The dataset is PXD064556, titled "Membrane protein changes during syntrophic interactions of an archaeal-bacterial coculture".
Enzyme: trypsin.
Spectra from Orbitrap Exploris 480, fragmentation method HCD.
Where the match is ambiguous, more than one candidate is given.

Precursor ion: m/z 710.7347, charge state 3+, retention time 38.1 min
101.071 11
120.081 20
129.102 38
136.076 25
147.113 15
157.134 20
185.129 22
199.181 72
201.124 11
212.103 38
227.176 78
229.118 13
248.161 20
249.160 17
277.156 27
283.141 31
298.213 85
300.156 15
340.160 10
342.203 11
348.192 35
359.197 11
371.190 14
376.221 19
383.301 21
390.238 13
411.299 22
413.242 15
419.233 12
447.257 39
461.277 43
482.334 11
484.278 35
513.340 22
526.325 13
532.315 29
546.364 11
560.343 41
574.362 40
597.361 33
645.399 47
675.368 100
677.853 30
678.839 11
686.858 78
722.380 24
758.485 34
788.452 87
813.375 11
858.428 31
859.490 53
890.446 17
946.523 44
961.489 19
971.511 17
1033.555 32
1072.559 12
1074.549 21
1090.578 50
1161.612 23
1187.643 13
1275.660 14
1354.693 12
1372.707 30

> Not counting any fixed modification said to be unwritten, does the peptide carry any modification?
No reportable modification.

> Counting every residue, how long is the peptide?
Length: 21 residues.

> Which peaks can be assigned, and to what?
{"y1 +K": 147.113, "y2 +T": 248.161, "y3 +Q": 376.221, "y4 +A": 447.257, "y5 +L": 560.343, "y6 +D": 675.368, "y7 +I": 788.452, "y8 +A": 859.490, "y9 +S": 946.523, "y10 +S": 1033.555, "y11 +G": 1090.578, "y12 +A": 1161.612, "y13 +N": 1275.660, "y14 +P": 1372.707, "y14²⁺": 686.858, "y15²⁺ +A": 722.380, "b2 +LL": 227.176, "b3 +A": 298.213, "b4 +I": 411.299, "b5 +Y": 574.362, "b7 +LA": 758.485, "y1-H2O": 129.102, "y3-NH3": 359.197, "y11-H2O": 1072.559, "y14-H2O": 1354.693, "y14-H2O²⁺": 677.853, "a2": 199.181, "a4": 383.301, "a5": 546.364, "int(ID-CO)": 201.124, "int(PN)": 212.103, "int(ID)": 229.118, "int(IY-CO)": 249.160, "int(IY)": 277.156, "int(APN)": 283.141, "int(AID)": 300.156, "int(PNAG)": 340.160, "int(IDL)": 342.203, "int(AIY)": 348.192, "int(IYL)": 390.238, "int(AIDL)": 413.242, "int(LAIY)": 461.277, "Q immonium": 101.071, "Y immonium": 136.076}

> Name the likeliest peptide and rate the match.
LLAIYLAPNAGSSAIDLAQTK - 99%
Probably mixed in: IANAHGFFIAQADMMPLVGK [z=3] - b2 185.129, y5 513.340, b8 858.428, y8 890.446, y9 961.489, b9 971.511